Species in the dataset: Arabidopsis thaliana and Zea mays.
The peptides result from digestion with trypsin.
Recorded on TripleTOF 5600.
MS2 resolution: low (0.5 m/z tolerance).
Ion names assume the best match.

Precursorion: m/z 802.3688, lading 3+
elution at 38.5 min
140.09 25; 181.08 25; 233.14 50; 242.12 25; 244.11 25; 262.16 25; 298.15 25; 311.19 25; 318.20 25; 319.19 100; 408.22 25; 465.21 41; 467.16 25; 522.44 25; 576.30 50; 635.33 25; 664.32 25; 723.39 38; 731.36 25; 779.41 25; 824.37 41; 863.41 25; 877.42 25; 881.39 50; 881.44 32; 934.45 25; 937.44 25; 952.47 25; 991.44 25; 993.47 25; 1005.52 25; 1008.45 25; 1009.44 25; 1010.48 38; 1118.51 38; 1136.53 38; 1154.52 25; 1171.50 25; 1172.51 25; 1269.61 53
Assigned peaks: 262.16 is y2 +SR | 319.19 is y3 +G | 576.30 is y6 +AAD | 723.39 is y7 +F | 824.37 is y8 +T | 881.39 is y9 +G | 952.47 is y10 +A | 1009.44 is y11 +G | 1172.51 is y12 +Y | 1269.61 is y13 +P | 635.33 is y13^2 | 318.20 is b3 +LFG | 465.21 is b4 +M(+15.99) | 1136.53 is b11 | 863.41 is y9-H2O | 934.45 is y10-H2O | 991.44 is y11-H2O | 1154.52 is y12-H2O | 1118.51 is b11-H2O | 233.14 is a2 | 779.41 is a7
Suggested sequence: LFGM(+15.99)DQVQGGSPYGAGTFAADGSR (0.99)
Modifications: oxidation on M4
Molecular formula: C103H153N29O36S
Calculated mass: 2404.0754 Da
Precursor error: +3.8 ppm
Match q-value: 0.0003
Stretches of unproven order: L1-G3, D5-S11, A19-D21, S23-R24